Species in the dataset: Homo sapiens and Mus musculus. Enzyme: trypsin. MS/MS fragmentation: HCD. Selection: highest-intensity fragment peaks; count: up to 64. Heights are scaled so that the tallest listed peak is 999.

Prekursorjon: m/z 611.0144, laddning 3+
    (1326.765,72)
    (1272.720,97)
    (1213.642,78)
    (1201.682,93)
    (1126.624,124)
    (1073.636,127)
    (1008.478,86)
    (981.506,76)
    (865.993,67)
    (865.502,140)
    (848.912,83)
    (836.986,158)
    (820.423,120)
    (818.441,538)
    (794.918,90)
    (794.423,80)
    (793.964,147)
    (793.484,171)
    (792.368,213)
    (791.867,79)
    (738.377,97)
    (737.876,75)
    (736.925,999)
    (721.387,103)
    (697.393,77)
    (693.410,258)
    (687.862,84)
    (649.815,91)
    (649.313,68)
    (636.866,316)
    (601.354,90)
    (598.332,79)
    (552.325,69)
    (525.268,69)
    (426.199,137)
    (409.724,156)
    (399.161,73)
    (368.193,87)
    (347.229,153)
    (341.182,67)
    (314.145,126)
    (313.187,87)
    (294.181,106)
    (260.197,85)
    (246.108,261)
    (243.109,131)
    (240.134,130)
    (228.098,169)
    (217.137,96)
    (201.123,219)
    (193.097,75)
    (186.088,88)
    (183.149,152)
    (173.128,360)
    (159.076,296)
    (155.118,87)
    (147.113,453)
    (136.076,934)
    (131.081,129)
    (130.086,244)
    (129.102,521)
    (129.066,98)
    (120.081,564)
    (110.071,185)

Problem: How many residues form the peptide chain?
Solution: A total of 17 residues.

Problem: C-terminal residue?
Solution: That is lysine (K).

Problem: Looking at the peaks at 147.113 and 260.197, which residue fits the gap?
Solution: Subtraction gives 113.084, which matches the residue mass of leucine or isoleucine (L/I) (113.084).

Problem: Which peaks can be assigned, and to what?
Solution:
736.925 y13(2+)
129.102 y1-H2O
147.113 y1
636.866 y11(2+)
159.076 b2
246.108 b3
693.410 y12(2+)
130.086 y1-NH3
228.098 b3-H2O
836.986 y15(2+)
347.229 y3
865.502 y16(2+)
131.081 a2
1073.636 y9
1272.720 y11
1201.682 y10
601.354 y10(2+)
313.187 int(LAQ)
260.197 y2
341.182 b4-H2O

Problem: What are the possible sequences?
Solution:
1. TGSISLAQTQDRLISLK	0.99

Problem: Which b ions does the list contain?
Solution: b2 and b3.

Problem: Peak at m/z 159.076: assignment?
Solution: The peak at m/z 159.076 is b2: the first 2 residues (TG), charge 1+.

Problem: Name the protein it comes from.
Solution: Pyruvate dehydrogenase phosphatase regulatory subunit, mitochondrial (Pdpr, Q7TSQ8, Mus musculus), residues 124 to 140.